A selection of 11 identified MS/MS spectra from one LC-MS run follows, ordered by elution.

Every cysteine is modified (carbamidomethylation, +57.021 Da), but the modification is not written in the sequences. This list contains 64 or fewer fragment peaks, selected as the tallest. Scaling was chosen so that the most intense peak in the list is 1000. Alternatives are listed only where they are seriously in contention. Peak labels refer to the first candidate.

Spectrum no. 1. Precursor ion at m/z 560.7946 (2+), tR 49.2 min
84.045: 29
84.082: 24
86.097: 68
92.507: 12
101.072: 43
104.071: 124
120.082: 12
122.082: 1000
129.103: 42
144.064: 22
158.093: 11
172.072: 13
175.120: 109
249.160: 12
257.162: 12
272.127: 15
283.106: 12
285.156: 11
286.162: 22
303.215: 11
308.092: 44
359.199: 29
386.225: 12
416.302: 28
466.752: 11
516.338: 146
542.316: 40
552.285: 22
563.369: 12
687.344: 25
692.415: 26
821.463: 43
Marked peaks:
84.045,imm. E-H2O
84.082,imm. K-NH3
86.097,imm. L/I
101.072,imm. Q
120.082,imm. F
158.093,y1-NH3
172.072,b2
175.120,y1
283.106,b3-NH3
303.215,y2
416.302,y3
466.752,y7-NH3++
552.285,p-NH3++
563.369,y4
692.415,y5
821.463,y6
Likeliest peptide: NGQEEFLKR (99%)
Modified residues: none
Chemical formula: C48H77N15O16
Backbone bonds with an ion: 7 of 8
From protein: Fructose-bisphosphate aldolase (IscW_ISCW011371, B7Q5H9)
Neutral mass: 1119.575 Da

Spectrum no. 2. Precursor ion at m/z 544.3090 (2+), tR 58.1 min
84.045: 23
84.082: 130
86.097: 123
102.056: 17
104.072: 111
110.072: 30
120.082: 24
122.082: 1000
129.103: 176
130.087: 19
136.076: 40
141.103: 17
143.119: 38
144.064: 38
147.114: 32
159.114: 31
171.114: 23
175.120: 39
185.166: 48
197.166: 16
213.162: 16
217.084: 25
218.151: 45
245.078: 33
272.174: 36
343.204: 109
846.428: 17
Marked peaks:
84.082,imm. K-NH3
86.097,imm. L/I
129.103,y1-H2O
130.087,y1-NH3
147.114,y1
218.151,y2
846.428,y8
Likeliest peptide: KLVDDLADAK (90%)
Modified residues: none
Chemical formula: C47H82N12O17
Backbone bonds with an ion: 3 of 9
Neutral mass: 1086.603 Da

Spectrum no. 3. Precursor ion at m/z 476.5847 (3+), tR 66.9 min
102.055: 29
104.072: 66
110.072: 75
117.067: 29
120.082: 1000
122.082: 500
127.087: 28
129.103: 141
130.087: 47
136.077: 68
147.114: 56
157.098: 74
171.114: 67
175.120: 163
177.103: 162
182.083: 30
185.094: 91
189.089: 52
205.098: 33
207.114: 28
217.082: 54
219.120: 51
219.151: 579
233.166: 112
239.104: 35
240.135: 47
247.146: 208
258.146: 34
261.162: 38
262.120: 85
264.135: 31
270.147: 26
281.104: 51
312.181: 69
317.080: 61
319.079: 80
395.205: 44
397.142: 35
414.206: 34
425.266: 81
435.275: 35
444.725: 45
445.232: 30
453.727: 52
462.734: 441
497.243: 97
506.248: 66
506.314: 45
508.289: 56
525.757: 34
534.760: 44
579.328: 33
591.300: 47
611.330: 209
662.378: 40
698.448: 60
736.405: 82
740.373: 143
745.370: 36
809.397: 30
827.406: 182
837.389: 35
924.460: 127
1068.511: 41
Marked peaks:
102.055,imm. E
110.072,imm. H
120.082,imm. F
157.098,internal SP-CO
171.114,internal LG
175.120,y1
185.094,internal SP
189.089,internal SE-CO
217.082,internal SE
219.151,a2
233.166,internal FL-CO
240.135,internal LGS-H2O
247.146,b2
258.146,internal LGS
261.162,internal FL
312.181,y2
414.206,y7++
425.266,y3
453.727,y8-H2O++
462.734,y8++
497.243,y9-H2O++
506.248,y9++
525.757,y10-H2O++
534.760,y10++
591.300,y11++
611.330,y5
740.373,y6
809.397,y7-H2O
827.406,y7
924.460,y8
1068.511,y10
Likeliest peptide: VFLGSPSEGELHR (99%)
Modified residues: none
Chemical formula: C63H98N18O20
Backbone bonds with an ion: 10 of 12
Neutral mass: 1426.732 Da

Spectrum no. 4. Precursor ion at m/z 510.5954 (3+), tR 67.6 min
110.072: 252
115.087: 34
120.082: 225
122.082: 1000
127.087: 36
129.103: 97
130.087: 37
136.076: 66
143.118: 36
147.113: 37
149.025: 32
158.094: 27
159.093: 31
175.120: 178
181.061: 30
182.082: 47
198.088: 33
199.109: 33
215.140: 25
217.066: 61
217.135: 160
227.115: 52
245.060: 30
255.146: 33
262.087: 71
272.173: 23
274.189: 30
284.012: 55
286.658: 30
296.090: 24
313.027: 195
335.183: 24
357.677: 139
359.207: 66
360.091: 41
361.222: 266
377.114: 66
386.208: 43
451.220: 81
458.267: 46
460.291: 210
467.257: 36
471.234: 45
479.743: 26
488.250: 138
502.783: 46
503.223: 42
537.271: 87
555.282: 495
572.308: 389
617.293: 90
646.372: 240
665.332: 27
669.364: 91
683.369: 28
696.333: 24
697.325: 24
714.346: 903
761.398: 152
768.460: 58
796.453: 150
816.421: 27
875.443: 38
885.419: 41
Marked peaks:
120.082,imm. F
158.094,y1-NH3
175.120,y1
199.109,b2-NH3
255.146,y2-NH3
272.173,y2
286.658,b5++
335.183,b6++
357.677,y6++
359.207,y3
458.267,b4
479.743,y8++
488.250,y4
555.282,b5-NH3
572.308,b5
617.293,y5
669.364,b6
696.333,y6-H2O
697.325,y6-NH3
714.346,y6
816.421,b7
Likeliest peptide: KSELNPFPEESPR (99%)
Modified residues: none
Chemical formula: C67H104N18O23
Backbone bonds with an ion: 9 of 12
Neutral mass: 1528.764 Da

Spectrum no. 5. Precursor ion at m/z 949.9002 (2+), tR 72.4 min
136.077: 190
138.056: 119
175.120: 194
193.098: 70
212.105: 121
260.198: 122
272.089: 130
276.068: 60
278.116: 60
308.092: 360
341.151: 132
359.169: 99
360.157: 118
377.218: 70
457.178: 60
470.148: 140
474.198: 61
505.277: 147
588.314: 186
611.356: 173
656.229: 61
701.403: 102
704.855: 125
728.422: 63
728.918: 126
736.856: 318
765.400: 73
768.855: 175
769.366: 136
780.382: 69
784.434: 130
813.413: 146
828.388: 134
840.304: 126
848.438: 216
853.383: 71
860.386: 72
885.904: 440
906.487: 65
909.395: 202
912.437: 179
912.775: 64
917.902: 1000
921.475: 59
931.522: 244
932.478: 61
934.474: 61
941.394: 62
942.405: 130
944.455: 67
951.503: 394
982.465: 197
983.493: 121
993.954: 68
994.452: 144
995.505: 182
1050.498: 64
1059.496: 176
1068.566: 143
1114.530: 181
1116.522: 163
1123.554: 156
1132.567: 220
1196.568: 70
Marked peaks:
175.120,y1
276.068,b2
377.218,y3
505.277,y5
588.314,y6-CH4SO
701.403,y7-CH4SO
736.856,y13-CH4SO++
765.400,y7
768.855,y13++
840.304,b7
848.438,y8-CH4SO
912.437,y8
917.902,p-CH4SO++
941.394,p-NH3++
995.505,y9-CH4SO
1132.567,y10-CH4SO
1196.568,y10
Likeliest peptide: DCSPNEHFM[+15.9949]IM[+15.9949]GATTR (90%)
Modified residues: oxidation on M9 and oxidation on M11
Chemical formula: C76H119N23O28S3
Backbone bonds with an ion: 9 of 15
Neutral mass: 1897.786 Da

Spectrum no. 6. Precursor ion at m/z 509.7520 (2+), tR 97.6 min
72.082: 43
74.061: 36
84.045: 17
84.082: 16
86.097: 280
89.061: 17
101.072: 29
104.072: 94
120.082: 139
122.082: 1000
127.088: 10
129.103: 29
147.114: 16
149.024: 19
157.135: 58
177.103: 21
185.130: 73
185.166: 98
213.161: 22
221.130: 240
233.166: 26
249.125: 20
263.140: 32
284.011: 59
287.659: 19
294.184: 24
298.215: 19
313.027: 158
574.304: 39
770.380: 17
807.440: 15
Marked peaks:
72.082,imm. V
74.061,a1
84.082,imm. K-NH3
120.082,imm. F
129.103,y1-H2O
147.114,y1
221.130,a2
249.125,b2
294.184,y2
770.380,y6
Likeliest peptide: TFDDVFFK (90%)
Modified residues: none
Chemical formula: C50H67N9O14
Backbone bonds with an ion: 3 of 7
From protein: Putative vitellogenin-1 (A0A4D5RGV6)
Neutral mass: 1017.489 Da

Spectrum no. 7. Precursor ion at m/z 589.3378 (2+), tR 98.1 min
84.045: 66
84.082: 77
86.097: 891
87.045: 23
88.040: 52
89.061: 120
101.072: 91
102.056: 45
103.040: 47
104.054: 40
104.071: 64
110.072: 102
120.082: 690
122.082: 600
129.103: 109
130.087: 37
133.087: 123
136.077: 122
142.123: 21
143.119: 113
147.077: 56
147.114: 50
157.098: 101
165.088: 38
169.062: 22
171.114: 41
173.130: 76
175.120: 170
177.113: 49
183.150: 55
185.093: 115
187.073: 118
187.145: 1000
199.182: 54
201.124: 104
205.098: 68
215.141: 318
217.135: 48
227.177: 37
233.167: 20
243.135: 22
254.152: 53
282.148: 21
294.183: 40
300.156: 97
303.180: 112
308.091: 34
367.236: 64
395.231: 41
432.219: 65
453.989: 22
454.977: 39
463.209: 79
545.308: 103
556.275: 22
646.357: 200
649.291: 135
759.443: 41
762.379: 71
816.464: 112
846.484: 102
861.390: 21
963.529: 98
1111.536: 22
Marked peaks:
84.045,imm. E-H2O
86.097,imm. L/I
101.072,imm. Q
102.056,imm. E
120.082,imm. F
143.119,internal GL-CO
171.114,internal GL
175.120,y1
187.145,a2
205.098,internal FG
215.141,b2
243.135,internal LE
303.180,y2
432.219,y3
545.308,y4
646.357,y5
759.443,y6
816.464,y7
963.529,y8
Likeliest peptide: TLFGLTLEQR (99%)
Modified residues: none
Chemical formula: C53H88N14O16
Backbone bonds with an ion: 8 of 9
Neutral mass: 1176.661 Da
Likely co-fragmented peptide: EGLLLWCQR (2+), giving b2 187.073, b3 300.156, y3 463.209, y4 649.291, y5 762.379

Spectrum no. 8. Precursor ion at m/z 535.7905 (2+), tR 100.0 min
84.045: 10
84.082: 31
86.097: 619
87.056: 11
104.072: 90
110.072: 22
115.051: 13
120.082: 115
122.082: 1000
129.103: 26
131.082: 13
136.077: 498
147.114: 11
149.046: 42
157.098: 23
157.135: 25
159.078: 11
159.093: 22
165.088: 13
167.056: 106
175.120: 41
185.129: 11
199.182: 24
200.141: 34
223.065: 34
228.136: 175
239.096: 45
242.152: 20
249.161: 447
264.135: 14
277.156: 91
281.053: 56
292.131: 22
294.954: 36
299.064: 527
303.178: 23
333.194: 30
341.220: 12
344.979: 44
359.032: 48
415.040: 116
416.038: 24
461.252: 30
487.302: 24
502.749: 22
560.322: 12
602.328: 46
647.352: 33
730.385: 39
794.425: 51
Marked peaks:
84.082,imm. K-NH3
86.097,imm. L/I
120.082,imm. F
129.103,y1-H2O
136.077,imm. Y
147.114,y1
157.098,internal VG
159.093,imm. W
228.136,internal VGA
249.161,a2
277.156,b2
333.194,y2
461.252,y4
560.322,y5
647.352,y6
794.425,y7
Likeliest peptide: LYFSVGAWK (99%)
Modified residues: none
Chemical formula: C54H75N11O12
Backbone bonds with an ion: 6 of 8
Neutral mass: 1069.566 Da

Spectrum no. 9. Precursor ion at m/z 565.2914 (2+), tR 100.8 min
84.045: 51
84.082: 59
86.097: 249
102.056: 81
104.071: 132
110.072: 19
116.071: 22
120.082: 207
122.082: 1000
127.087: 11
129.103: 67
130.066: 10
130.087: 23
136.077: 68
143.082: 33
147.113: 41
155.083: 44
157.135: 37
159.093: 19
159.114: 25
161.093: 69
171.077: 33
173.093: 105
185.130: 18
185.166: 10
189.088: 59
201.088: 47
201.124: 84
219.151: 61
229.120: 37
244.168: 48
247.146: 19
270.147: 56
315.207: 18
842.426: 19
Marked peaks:
84.082,imm. K-NH3
120.082,imm. F
129.103,y1-H2O
130.087,y1-NH3
147.113,y1
159.093,imm. W
161.093,a2
171.077,b2-H2O
189.088,b2
270.147,b3-H2O
842.426,y6
Likeliest peptide: TSVFTWNFK (90%)
Modified residues: none
Chemical formula: C55H76N12O14
Backbone bonds with an ion: 3 of 8
From protein: Fibronectin type-III domain-containing protein (IscW_ISCW010901, B7Q7L6)
Neutral mass: 1128.568 Da

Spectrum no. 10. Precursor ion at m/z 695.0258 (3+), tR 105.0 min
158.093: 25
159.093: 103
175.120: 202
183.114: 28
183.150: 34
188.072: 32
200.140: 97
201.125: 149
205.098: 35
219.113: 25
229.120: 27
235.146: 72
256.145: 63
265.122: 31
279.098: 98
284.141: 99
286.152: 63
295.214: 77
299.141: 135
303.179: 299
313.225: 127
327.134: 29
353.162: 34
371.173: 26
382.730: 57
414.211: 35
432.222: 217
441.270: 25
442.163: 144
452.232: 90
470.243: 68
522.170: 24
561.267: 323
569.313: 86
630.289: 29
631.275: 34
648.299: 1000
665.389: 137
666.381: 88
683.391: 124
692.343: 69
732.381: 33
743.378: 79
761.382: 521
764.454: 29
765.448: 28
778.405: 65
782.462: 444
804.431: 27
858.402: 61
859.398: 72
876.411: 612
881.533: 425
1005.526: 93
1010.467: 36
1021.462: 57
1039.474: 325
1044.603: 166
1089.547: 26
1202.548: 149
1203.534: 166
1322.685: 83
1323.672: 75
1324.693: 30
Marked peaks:
158.093,y1-NH3
159.093,imm. W
175.120,y1
183.114,b2-NH3
200.140,b2
201.125,internal LS
229.120,internal DL
256.145,internal PW-CO
279.098,internal YD
284.141,internal PW
286.152,y2-NH3
295.214,b3-H2O
299.141,internal YY-CO
303.179,y2
313.225,b3
327.134,internal YY
353.162,internal PWS-H2O
371.173,internal PWS
382.730,b7-H2O++
414.211,y3-H2O
432.222,y3
441.270,b8++
442.163,internal YYD
470.243,internal PWSV
561.267,y4
569.313,internal PWSVV
630.289,y5-H2O
631.275,y5-NH3
648.299,y5
683.391,b6
732.381,internal PWSVVY
743.378,y6-H2O
761.382,y6
764.454,b7-H2O
782.462,b7
858.402,y7-H2O
876.411,y7
881.533,b8
1021.462,y8-H2O
1039.474,y8
1044.603,b9
1202.548,y9
1322.685,b11
Likeliest peptide: KALPWSVVYYDLSEEQR (99%)
Modified residues: none
Chemical formula: C96H143N23O29
Backbone bonds with an ion: 13 of 16
Neutral mass: 2082.056 Da

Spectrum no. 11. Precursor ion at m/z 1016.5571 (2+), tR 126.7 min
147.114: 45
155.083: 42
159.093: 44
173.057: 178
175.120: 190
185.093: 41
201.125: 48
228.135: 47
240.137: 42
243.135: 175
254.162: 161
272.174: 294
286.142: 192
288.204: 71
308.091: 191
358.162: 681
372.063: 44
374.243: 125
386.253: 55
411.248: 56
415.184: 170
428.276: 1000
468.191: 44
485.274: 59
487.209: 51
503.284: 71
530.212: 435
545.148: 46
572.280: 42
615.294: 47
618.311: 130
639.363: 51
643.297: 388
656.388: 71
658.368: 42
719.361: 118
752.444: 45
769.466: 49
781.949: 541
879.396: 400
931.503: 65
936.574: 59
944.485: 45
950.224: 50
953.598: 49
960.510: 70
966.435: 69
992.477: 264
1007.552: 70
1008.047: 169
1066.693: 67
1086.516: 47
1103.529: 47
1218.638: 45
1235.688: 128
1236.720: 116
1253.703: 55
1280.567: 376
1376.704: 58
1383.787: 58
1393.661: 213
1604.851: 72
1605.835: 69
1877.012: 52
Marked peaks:
175.120,y1
254.162,y2-H2O
272.174,y2
411.248,y3-NH3
428.276,y3
615.294,b6-H2O
639.363,y5-NH3
656.388,y5
752.444,y6-NH3
769.466,y6
781.949,y13++
931.503,y16++
936.574,y8-NH3
953.598,y8
966.435,b9
1007.552,p-H2O++
1008.047,p-NH3++
1066.693,y9
1376.704,b13
1604.851,b15
Likeliest peptide: LGPSDYFGEIALLLDRPR (99%)
Modified residues: none
Chemical formula: C93H146N24O27
Backbone bonds with an ion: 9 of 17
Neutral mass: 2031.100 Da

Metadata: Species listed for the study: Ixodes scapularis and Oryctolagus cuniculus. Laser-captured cement from skin cryosections extracted in urea buffer, reduced (TCEP), alkylated (iodoacetamide), trypsin-digested in solution; nanoflow reversed-phase C18 LC-MS/MS on Easy NanoLC II with Q Exactive, searched against tick and rabbit proteins. Conditions of this sample: extract: urea protein extract, trypsin digest. Proteolysis: trypsin. Instrument of acquisition: Q Exactive HF.